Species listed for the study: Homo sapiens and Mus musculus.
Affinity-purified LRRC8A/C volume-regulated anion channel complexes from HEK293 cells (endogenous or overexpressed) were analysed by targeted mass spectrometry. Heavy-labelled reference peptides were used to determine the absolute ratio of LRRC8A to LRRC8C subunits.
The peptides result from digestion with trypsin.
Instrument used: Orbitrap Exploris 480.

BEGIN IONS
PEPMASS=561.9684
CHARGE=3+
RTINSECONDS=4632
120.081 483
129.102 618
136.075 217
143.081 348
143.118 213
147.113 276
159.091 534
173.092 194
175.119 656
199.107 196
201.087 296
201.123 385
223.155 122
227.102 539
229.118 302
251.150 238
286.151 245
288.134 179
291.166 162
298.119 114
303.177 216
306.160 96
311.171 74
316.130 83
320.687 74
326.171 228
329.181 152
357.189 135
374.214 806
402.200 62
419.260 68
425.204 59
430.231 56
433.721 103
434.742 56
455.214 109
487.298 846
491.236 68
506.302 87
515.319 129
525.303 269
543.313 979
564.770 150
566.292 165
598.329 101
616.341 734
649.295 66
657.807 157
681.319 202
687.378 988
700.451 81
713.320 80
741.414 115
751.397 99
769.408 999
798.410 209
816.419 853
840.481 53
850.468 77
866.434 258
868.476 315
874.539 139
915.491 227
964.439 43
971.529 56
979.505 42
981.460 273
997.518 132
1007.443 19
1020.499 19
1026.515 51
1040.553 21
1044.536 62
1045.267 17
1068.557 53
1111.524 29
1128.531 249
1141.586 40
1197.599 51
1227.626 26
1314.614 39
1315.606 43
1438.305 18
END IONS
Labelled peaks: [(175.119, "y1"), (303.177, "y2"), (374.214, "y3"), (487.298, "y4"), (616.341, "y5"), (687.378, "y6"), (816.419, "y7"), (915.491, "y8"), (1044.536, "y9"), (1141.586, "y10"), (329.181, "b3"), (430.231, "b4"), (543.313, "b5"), (320.687, "b6^2+"), (769.408, "b7"), (868.476, "b8"), (434.742, "b8^2+"), (997.518, "b9"), (1068.557, "b10"), (1197.599, "b11"), (286.151, "y2-NH3"), (357.189, "y3-NH3"), (598.329, "y5-H2O"), (798.410, "y7-H2O"), (1026.515, "y9-H2O"), (311.171, "b3-H2O"), (525.303, "b5-H2O"), (751.397, "b7-H2O"), (850.468, "b8-H2O"), (979.505, "b9-H2O"), (515.319, "a5"), (741.414, "a7"), (840.481, "a8"), (173.092, "AE-CO internal"), (199.107, "PE-CO internal"), (201.087, "AE internal"), (201.123, "EV-CO internal"), (227.102, "PE internal"), (229.118, "EV internal"), (326.171, "PEV internal"), (455.214, "PEVE internal")]
Matches:
* KAETLPEVEAELAQR [99%]
Modified residues: none | Calculated mass: 1682.8839 Da | Matched intensity: 66% | Observed mass: 1682.883 Da | Residues whose order the peaks leave open: K1-E3
Further peaks fit a co-eluting peptide: AAVEWFDGKDFQGSK (3+), giving b2 143.081, y1 147.113, y3 291.166, y5 566.292, y6 681.319, y8 866.434, y9 981.460, y10 1128.531, y11 1314.614